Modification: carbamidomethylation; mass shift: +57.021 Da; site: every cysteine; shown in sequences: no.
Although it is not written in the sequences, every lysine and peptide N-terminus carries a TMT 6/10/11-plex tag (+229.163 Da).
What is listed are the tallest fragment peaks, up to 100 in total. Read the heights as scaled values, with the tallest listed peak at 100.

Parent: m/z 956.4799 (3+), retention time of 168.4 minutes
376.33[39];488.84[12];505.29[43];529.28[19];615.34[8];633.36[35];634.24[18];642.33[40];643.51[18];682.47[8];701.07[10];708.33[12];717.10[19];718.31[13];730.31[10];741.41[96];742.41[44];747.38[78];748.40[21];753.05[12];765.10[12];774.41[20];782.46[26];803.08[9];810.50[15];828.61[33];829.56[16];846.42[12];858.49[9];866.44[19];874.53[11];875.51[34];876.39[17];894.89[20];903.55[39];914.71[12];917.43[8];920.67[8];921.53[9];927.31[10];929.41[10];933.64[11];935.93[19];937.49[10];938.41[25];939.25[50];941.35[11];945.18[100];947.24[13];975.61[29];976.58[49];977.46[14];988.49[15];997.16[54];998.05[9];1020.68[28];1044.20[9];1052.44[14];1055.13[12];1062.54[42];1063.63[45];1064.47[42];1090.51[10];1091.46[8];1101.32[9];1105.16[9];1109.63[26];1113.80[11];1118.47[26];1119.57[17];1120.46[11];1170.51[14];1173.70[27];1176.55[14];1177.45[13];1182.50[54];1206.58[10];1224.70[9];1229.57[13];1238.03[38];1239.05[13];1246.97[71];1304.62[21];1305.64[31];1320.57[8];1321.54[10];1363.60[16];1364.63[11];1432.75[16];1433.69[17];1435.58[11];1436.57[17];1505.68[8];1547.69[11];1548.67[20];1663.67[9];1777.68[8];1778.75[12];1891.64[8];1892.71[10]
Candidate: WLIVSFSGGQQDDDNTQNQEK (confidence 0.99)
Modifications: only the fixed ones
Formula: C118[13C]8H193N31[15N]2O43
Explained intensity: 59%
Backbone bonds with an ion: 17 of 20
Residues the ladder does not order: W1-L2
Ion assignments: 376.33 is y1, 505.29 is y2, 633.36 is y3, 747.38 is y4, 875.51 is y5, 976.58 is y6, 1090.51 is y7, 1320.57 is y9, 1435.58 is y10, 782.46 is y11++, 846.42 is y12++, 903.55 is y14++, 947.24 is y15++, 1020.68 is y16++, 1113.80 is y18++, 1170.51 is y19++, 529.28 is b2, 642.33 is b3, 741.41 is b4, 828.61 is b5, 975.61 is b6, 1062.54 is b7, 1176.55 is b9, 1304.62 is b10, 1432.75 is b11, 717.10 is b11++, 1547.69 is b12, 774.41 is b12++, 1777.68 is b14, 1891.64 is b15, 997.16 is b16++, 1118.47 is b18++, 1182.50 is b19++, 1246.97 is b20++, 615.34 is y3-H2O, 730.31 is y4-NH3, 858.49 is y5-NH3, 810.50 is b5-H2O, 634.24 is y3 13C, 643.51 is b3 13C, 742.41 is b4 13C, 748.40 is y4 13C, 829.56 is b5 13C, 876.39 is y5 13C, 977.46 is y6 13C, 1091.46 is y7 13C, 1177.45 is b9 13C, 1433.69 is b11 13C

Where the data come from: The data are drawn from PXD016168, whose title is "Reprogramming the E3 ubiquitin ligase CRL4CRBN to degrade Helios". Source organism: Homo sapiens. Experimental condition: run type: fraction series; strain: Jurkat; material: cells; health: T-cell acute lymphoblastic leukemia cell line; time: 4 hours; tmt channels: vehicle (DMSO) x3, ALV1 1 µM, ALV2 1 µM; fraction: 2. Enzyme used for proteolysis: trypsin. The spectra come from Orbitrap Fusion Lumos, and fragmentation was by CID. Fragments were measured at unit resolution, so match them within 0.5 m/z.